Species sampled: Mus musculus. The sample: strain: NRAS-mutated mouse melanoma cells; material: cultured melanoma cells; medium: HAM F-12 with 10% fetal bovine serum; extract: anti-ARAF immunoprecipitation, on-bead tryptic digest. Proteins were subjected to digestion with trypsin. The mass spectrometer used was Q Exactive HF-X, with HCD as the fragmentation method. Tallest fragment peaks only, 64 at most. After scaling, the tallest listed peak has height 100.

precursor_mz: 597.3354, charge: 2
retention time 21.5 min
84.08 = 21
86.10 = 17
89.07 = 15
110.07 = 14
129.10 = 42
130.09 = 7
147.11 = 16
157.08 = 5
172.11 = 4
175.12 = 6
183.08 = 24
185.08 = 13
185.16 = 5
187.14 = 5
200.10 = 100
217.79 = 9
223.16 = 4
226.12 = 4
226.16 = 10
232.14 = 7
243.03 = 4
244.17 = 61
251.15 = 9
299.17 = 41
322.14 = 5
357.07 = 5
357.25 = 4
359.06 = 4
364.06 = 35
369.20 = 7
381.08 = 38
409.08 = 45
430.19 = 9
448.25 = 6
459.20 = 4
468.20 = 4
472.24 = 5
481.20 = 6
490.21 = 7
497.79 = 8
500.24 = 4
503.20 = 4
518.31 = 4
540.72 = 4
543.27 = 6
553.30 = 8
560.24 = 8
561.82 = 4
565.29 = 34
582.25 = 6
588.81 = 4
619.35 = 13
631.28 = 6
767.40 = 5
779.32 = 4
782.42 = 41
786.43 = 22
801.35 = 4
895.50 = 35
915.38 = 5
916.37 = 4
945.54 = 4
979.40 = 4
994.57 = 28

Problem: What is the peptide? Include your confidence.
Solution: AQVIYTRNTK
Probability correct: 0.99

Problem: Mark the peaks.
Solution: K-NH3 immonium = 84.08, L/I immonium = 86.10, y1-H2O = 129.10, y1-NH3 = 130.09, y1 = 147.11, a2 = 172.11, b2-NH3 = 183.08, b2 = 200.10, b3 = 299.17, y7++ = 448.25, y8++ = 497.79, y4 = 518.31, y9-NH3++ = 553.30, y9++ = 561.82, y5 = 619.35, y6 = 782.42, y7 = 895.50, y8 = 994.57

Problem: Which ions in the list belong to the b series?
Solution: b2 and b3.

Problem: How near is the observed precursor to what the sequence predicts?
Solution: Error -0.1 ppm vs. calculated m/z 597.3355.

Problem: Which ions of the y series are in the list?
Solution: y1, y4, y5, y6, y7, y8 and y9.

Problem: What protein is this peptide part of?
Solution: Small ribosomal subunit protein eS25 (Rps25, P62852), residues 105 to 114.